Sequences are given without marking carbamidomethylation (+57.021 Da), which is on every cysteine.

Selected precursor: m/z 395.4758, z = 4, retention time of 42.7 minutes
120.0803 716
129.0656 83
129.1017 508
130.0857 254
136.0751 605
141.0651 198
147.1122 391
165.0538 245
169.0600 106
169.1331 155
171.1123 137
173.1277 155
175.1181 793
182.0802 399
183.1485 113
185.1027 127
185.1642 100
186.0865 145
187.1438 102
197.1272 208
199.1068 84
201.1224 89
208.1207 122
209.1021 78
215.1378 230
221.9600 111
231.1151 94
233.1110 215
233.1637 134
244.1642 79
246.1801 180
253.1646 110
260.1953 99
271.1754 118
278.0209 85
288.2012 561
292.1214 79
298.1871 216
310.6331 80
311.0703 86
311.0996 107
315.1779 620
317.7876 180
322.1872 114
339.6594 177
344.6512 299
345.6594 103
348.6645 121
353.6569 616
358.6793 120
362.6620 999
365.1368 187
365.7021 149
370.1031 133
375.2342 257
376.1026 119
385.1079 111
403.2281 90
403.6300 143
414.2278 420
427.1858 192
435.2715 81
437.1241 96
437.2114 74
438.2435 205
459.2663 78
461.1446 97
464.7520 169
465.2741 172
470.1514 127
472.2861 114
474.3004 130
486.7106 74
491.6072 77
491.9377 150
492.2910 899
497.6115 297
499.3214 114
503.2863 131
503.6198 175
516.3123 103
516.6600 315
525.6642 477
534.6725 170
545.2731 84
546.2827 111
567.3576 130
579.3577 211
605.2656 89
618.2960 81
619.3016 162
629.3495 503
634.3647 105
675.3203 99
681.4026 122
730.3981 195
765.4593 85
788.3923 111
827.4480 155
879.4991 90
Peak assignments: 175.1181 (y1 +R); 288.2012 (y2 +L); 435.2715 (y3 +F); 492.2910 (y4 +G); 629.3495 (y5 +H); 315.1779 (y5^2); 730.3981 (y6 +T); 365.7021 (y6^2); 827.4480 (y7 +P); 414.2278 (y7^2); 464.7520 (y8^2 +T); 465.2741 (y12^3); 503.2863 (y13^3 +N); 186.0865 (b2 +AN); 169.0600 (b2-NH3); 438.2435 (b4-NH3); 634.3647 (b6-NH3); 271.1754 (a3); 437.2114 (int(TPTH)); 120.0803 (F immonium); 503.6198 (y13^3 iso1)
Possible identities:
* ANLRPVTPTHGFLR - 99%
PTMs: none | Molecular formula: C71H115N23O18 | Matched intensity: 32% | Cleavages seen: 10 of 13 | Protein match: Synemin (Synm, Q70IV5) | Order taken from the database: L3-V6

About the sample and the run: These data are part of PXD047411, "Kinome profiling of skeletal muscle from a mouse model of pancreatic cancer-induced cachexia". Sample organism: Mus musculus. The sample: strain: C57BL/6J; material: quadriceps muscle; extract: multiplexed kinase inhibitor bead enrichment. The peptides result from digestion with trypsin. Fragment spectra were generated by HCD and measured on Q Exactive HF.